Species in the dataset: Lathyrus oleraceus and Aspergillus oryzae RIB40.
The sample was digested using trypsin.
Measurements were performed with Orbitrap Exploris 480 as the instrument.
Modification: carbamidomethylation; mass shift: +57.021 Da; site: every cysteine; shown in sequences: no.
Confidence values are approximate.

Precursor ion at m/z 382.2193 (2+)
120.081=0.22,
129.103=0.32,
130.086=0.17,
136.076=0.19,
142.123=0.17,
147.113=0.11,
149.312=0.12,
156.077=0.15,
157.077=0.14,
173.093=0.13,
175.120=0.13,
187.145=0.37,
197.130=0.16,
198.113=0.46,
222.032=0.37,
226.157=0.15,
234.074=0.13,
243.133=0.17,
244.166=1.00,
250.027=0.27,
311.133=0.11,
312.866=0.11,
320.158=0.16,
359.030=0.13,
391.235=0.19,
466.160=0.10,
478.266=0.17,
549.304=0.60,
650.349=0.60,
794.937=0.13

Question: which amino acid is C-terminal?
K = lysine.

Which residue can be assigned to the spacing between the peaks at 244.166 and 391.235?
The residue mass of phenylalanine (F) is 147.068, which matches the gap of 147.069.

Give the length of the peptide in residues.
It has 7 residues.

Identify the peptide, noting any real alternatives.
1. LTASFPK 99%

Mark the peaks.
120.081 (F immonium), 129.103 (y1-H2O), 130.086 (y1-NH3), 147.113 (y1), 173.093 (internal TA), 187.145 (a2), 197.130 (b2-H2O), 226.157 (y2-H2O), 244.166 (y2), 391.235 (y3), 478.266 (y4), 549.304 (y5), 650.349 (y6)

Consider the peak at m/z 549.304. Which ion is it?
The peak at m/z 549.304 belongs to y5, i.e. the last 5 residues (ASFPK), charge 1+.

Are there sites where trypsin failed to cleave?
None were missed.